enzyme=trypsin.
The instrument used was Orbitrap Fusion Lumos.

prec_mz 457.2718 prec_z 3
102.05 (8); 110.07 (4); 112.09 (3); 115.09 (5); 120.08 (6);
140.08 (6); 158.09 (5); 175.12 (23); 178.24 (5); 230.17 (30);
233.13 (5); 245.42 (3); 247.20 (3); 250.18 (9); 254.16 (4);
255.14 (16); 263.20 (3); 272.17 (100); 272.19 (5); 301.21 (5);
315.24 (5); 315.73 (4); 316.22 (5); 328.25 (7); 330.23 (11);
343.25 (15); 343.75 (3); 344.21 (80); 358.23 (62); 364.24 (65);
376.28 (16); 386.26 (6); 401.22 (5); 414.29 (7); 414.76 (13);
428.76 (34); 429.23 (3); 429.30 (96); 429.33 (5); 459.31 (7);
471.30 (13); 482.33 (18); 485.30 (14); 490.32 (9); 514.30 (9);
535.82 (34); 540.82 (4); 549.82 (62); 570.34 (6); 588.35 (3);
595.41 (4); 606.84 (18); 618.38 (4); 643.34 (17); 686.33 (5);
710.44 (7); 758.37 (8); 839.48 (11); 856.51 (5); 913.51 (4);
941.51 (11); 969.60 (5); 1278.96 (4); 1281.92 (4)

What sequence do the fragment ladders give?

Precursor neutral mass is 1368.794 Da (m/z 457.2718, charge state 3+).

In the y series, reading runs from the C-terminus and begins at water plus a proton (19.018):
y1 175.12: +156.10 = R
y2 272.17: +97.05 = P
y3 401.22: +129.05 = E
y4 514.30: +113.08 = L/I
y5 643.34: +129.04 = E
y6 758.37: +115.03 = D
Delta mass, final y ion to intact peptide (MH+): 611.43 = a gap (residues unknown)

With a proton (1.007) as the starting point, the b ladder from the N-terminus reads:
b1 343.25: +342.24 = L/I with the terminal +229.16
b? 856.51: +513.26 = a gap (residues unknown)
b? 969.60: +113.09 = L/I
Last b -> MH+ - H2O (whole peptide): 382.19 = a gap (residues unknown)

Joining the ladders at b 343.25 and y 758.37: 269.19 = a gap that could be L/I + R

These steps get as far as [TMT6plex]-L[269.19 Da]DELEPR, leaving the gaps open. L stands for leucine or isoleucine, which have the same mass.

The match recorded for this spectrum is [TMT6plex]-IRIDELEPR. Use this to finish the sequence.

The gap of 269.19 is RI, calculated 269.185.
Its calculated mass is 1368.793 Da, and the precursor gives 1368.794.

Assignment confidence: 99%
Fragment ions: 272.17 (y2), 364.24 (b4^2), 549.82 (b7^2), 428.76 (b5^2), 230.17 (intact tag), 175.12 (y1), 482.33 (b2-NH3), 643.34 (y5), 255.14 (y2-NH3), 343.25 (b1), 485.30 (b6^2), 839.48 (b5-NH3), 250.18 (b2^2), 514.30 (y4), 758.37 (y6), 102.05 (imm(E)), 710.44 (b4-NH3), 158.09 (y1-NH3), 856.51 (b5), 401.22 (y3), 969.60 (b6), 254.16 (y2-H2O), 540.82 (b7-H2O^2), 595.41 (b3-NH3), 112.09 (imm(R-NH3))